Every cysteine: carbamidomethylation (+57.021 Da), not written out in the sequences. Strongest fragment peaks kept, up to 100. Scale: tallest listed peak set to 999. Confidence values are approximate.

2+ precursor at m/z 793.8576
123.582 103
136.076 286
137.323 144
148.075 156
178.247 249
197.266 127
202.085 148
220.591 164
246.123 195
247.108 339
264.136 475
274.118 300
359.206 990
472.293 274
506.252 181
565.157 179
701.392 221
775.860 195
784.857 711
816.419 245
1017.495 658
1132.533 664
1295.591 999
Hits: {"QYYDSNDQTLPSR": "high"}
PTMs: none
Mass error: -0.1 ppm
Share of listed intensity explained: 75%
Bonds covered: 7 of 12
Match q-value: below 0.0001
Protein: Piwi-like protein 1 (prg-1, P90786)
Protein positions: 636-648
Taxon: Caenorhabditis elegans
Observed mass: 1585.701 Da
Stretches of unproven order: Q1-Y2, S5-N6, Q8-T9, P11-R13
Ion assignments:
136.076: immonium Y
202.085: int. SN
264.136: a2
274.118: b2-H2O
359.206: y3
472.293: y4
701.392: y6
784.857: parent-H2O^2
816.419: y7
1017.495: y9
1132.533: y10
1295.591: y11

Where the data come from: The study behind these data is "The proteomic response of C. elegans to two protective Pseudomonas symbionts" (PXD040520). The origin of the sample is Caenorhabditis elegans. About 1,500 worms per replicate were lysed with SDS/guanidinium buffer, sonicated with glass beads, reduced, alkylated and digested by SP3. Label-free DDA HCD nanoLC-MS/MS used a 2 h gradient on a 50 cm C18 column with an Orbitrap Fusion Lumos. Experimental condition: material: whole body; genotype: wild type; treatment: Escherichia coli OP50 (control); time: 12 h post L4 (young adult); medium: peptone-free medium plates. Digestion was done with trypsin. How were the spectra acquired? On Orbitrap Fusion Lumos, using HCD.